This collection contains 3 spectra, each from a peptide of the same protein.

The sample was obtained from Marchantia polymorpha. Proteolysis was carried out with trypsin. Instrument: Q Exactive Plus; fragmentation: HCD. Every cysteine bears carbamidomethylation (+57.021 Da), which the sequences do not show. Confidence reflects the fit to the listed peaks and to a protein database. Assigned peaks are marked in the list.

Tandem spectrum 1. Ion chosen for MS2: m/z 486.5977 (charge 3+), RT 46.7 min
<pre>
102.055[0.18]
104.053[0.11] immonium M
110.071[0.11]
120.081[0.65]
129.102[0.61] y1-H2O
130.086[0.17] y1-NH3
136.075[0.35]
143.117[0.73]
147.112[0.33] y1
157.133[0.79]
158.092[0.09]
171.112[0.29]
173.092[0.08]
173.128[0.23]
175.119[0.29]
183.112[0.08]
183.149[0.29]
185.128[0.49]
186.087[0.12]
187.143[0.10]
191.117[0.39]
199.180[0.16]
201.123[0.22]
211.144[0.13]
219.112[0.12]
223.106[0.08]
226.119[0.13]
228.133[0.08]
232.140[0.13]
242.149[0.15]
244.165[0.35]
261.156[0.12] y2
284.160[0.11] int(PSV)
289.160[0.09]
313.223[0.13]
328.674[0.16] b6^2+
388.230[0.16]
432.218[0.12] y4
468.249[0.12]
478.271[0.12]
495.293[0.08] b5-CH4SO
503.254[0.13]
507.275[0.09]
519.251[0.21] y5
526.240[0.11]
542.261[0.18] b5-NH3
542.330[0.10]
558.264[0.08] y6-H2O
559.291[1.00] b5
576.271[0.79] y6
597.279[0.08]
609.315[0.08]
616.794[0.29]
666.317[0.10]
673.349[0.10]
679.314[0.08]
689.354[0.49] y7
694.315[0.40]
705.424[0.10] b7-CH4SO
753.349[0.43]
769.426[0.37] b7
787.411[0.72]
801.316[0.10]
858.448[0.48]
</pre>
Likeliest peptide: KM[Oxidation]PSVPIIGSGNNK
Match probability: 0.99
Other candidates: n/a

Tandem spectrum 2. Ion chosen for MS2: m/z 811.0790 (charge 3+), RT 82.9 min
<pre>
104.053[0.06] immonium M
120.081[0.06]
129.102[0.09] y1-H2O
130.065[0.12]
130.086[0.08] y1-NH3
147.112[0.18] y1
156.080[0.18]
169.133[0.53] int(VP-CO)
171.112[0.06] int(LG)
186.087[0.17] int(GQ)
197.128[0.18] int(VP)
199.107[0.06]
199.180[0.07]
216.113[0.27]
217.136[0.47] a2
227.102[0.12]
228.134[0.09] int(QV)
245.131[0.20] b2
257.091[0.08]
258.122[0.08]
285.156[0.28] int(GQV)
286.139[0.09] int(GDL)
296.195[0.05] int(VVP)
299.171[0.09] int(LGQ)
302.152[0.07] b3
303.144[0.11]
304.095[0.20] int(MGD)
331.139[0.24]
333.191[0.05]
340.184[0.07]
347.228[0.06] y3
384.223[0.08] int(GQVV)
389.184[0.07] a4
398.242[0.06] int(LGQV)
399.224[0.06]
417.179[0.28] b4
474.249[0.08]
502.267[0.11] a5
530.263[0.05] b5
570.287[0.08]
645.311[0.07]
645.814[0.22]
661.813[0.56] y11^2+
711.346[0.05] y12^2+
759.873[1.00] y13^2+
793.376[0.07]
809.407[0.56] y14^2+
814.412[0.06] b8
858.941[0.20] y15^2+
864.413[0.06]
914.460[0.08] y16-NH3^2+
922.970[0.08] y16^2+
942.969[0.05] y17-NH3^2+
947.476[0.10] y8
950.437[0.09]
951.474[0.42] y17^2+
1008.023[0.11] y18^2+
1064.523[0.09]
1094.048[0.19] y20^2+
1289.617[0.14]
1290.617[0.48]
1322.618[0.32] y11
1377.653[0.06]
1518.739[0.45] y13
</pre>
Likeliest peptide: LMGDLGQVVPVPYDARDEESIK
Match probability: 0.99
Other candidates: n/a

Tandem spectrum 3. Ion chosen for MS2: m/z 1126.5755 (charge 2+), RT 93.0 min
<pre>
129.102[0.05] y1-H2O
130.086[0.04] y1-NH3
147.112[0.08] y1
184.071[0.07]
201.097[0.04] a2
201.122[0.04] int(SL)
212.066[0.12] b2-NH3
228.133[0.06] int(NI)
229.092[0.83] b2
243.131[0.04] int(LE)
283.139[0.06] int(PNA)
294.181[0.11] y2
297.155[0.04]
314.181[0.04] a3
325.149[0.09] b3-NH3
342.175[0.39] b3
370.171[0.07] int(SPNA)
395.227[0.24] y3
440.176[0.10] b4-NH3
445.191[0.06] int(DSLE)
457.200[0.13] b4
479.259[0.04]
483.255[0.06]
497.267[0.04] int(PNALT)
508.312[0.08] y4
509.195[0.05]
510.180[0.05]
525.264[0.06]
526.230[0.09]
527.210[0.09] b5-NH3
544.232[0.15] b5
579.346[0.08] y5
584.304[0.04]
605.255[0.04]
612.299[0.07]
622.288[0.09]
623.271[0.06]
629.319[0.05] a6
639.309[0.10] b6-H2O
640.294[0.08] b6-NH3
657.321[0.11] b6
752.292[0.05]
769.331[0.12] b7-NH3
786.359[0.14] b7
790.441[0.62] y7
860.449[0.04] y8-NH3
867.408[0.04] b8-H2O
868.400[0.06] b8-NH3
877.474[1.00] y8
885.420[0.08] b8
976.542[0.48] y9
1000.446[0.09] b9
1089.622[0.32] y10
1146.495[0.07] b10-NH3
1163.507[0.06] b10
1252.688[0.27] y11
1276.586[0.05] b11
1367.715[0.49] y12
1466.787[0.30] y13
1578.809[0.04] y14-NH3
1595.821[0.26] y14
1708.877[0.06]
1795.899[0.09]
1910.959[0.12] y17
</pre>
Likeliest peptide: NNIDSLEVDYLVSPNALTFK
Match probability: 0.99
Other candidates: n/a

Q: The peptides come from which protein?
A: NAD-dependent epimerase/dehydratase domain-containing protein (AXG93_392s1180, A0A176WRN6).

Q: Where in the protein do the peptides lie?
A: LMGDLGQVVPVPYDARDEESIK (103-124), KMPSVPIIGSGNNK (231-244), NNIDSLEVDYLVSPNALTFK (333-352).

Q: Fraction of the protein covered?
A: 56/392 residues (14%).